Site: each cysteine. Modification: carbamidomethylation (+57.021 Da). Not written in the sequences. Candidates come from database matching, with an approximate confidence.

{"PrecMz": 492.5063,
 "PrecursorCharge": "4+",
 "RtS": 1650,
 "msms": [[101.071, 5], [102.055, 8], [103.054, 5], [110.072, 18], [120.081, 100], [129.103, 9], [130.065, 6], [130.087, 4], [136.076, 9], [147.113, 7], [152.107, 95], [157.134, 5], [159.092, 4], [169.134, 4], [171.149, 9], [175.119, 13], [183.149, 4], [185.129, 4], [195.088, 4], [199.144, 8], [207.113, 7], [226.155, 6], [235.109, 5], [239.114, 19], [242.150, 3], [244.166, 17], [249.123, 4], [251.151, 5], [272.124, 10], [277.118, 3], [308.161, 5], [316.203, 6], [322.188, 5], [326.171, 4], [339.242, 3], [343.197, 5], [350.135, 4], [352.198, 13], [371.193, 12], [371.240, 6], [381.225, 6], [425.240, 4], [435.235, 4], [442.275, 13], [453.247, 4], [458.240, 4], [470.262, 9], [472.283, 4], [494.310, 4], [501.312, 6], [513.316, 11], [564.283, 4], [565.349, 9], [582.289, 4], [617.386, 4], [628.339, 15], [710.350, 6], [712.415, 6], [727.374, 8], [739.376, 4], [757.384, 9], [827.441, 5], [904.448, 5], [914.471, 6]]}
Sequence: THLTEQK(cr)FSDFALHPK, 99%
Elemental formula: C91H135N23O26 | Precursor mass error: +0.6 ppm | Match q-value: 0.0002 | From protein: ATP-dependent RNA helicase RhlB (rhlB, Q8XAT4) | Residues: 4-19 | Residues the ladder does not order: T1-H2, K7-F8
Ions assigned:
101.07	imm(Q)
102.06	imm(E)
110.07	imm(H)
120.08	imm(F)
129.10	y1-H2O
130.09	y1-NH3
147.11	y1
226.16	y2-H2O
239.11	b2
244.17	y2
322.19	internal ALH
350.14	internal FSD
352.20	b3
381.23	y3
435.24	b4-H2O
453.25	b4
494.31	y4
564.28	b5-H2O
565.35	y5
582.29	b5
710.35	b6
712.42	y6
827.44	y7
914.47	y8

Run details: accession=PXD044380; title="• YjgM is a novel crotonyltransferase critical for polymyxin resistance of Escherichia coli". Species: Escherichia coli. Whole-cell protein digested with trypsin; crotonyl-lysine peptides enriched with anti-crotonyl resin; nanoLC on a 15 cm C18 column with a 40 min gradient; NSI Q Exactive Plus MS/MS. The sample: material: whole-cell protein; genotype: wild type; extract: crotonyl-lysine peptide enrichment. Digestion: trypsin. The peptide ions were fragmented by HCD.